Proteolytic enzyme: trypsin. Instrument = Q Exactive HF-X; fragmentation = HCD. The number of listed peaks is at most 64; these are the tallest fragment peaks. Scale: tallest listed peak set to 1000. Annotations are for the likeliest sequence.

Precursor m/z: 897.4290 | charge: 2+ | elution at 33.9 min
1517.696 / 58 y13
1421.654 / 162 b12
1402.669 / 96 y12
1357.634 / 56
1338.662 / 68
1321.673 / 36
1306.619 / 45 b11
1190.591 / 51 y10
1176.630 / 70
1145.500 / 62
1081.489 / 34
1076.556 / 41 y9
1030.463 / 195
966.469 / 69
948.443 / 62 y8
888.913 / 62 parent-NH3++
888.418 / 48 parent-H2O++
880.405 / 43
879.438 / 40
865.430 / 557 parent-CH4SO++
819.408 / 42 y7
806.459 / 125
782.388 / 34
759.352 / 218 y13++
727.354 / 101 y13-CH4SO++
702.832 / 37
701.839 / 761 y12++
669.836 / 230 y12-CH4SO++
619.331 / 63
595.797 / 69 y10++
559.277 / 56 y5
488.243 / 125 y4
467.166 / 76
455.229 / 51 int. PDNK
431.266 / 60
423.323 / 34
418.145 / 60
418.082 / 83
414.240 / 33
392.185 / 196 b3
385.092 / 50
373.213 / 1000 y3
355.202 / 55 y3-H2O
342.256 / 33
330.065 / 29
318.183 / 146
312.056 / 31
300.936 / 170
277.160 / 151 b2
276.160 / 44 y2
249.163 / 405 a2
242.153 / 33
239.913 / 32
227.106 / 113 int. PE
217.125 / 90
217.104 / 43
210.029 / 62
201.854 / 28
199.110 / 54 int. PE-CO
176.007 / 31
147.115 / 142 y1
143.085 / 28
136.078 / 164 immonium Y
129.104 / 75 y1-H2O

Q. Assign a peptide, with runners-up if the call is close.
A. YIDPDNKEM[Oxidation]LADPEK
Match confidence: 99%
Close rivals: nothing close

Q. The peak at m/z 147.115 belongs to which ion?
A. At m/z 147.115 the ion is y1, which denotes the last residue (K), charge 1+.

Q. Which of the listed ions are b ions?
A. b2, b3, b11 and b12.

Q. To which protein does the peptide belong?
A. Leucine--tRNA ligase (leuS, A0A2X0SDT2, Brochothrix thermosphacta), residues 503 to 517.